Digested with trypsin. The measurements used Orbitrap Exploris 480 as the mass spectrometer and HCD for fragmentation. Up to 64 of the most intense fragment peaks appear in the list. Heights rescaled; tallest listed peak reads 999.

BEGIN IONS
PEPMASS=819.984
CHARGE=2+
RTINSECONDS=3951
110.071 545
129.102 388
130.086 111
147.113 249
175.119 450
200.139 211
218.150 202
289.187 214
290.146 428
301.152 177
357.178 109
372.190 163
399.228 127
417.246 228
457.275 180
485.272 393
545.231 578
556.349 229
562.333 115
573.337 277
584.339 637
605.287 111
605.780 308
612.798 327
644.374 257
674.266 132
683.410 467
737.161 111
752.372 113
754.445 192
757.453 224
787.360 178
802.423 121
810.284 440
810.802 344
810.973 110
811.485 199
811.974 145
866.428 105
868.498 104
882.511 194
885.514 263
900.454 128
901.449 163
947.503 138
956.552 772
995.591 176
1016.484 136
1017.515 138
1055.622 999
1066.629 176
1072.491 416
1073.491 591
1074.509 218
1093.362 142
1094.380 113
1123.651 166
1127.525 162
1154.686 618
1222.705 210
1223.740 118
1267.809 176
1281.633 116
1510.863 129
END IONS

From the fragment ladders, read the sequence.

The precursor m/z of 819.984 at charge 2+ translates to a neutral mass of 1637.953 Da.

y series (read from the C-terminus; start 19.018, water plus a proton):
y1 147.113: +128.095 = K
y2 218.150: +71.037 = A
y3 289.187: +71.037 = A
y4 417.246: +128.059 = Q
y? 573.337: +156.091 = tentatively R, or G + V, order unknown
y? 644.374: +71.037 = A
y? 757.453: +113.079 = L/I
y? 885.514: +128.061 = Q
y? 956.552: +71.038 = A
y? 1055.622: +99.070 = V
y? 1154.686: +99.064 = V
y? 1510.863: +356.177 = unidentified residues
Taking the last y ion from MH+ leaves 128.10 = K

b ions: N-terminus first, starting mass one proton (1.007):
b? 301.152: +300.145 = unidentified residues
b? 372.190: +71.038 = A
b? 485.272: +113.082 = L/I
b? 584.339: +99.067 = V
b? 683.410: +99.071 = V
b? 754.445: +71.035 = A
b? 882.511: +128.066 = Q
b? 995.591: +113.080 = L/I
b? 1066.629: +71.038 = A
b? 1123.651: +57.022 = G
b? 1222.705: +99.054 = V

Joining the ladders at b 301.152 and y 1510.863: 172.05 = tentatively D + G, order unknown

Result: K[gap 172.05]ALVVAQLAGVQAAK, incomplete where a mass is shown. Mass does not tell L from I, so L stands for either.

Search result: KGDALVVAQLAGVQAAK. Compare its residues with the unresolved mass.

- GD: calculated 172.048, observed 172.05
Total: 1637.946 Da calculated, 1637.953 Da from the precursor.

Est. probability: 0.99
Annotation:
mz,ion
147.113,y1
218.150,y2
289.187,y3
417.246,y4
573.337,y6
644.374,y7
757.453,y8
885.514,y9
956.552,y10
1055.622,y11
1154.686,y12
1510.863,y16
301.152,b3
372.190,b4
485.272,b5
584.339,b6
683.410,b7
754.445,b8
882.511,b9
995.591,b10
1066.629,b11
1123.651,b12
562.333,b12²⁺
1222.705,b13
129.102,y1-H2O
130.086,y1-NH3
200.139,y2-H2O
868.498,y9-NH3
457.275,a5
556.349,a6
810.973,precursor-H2O²⁺
357.178,int. GDAL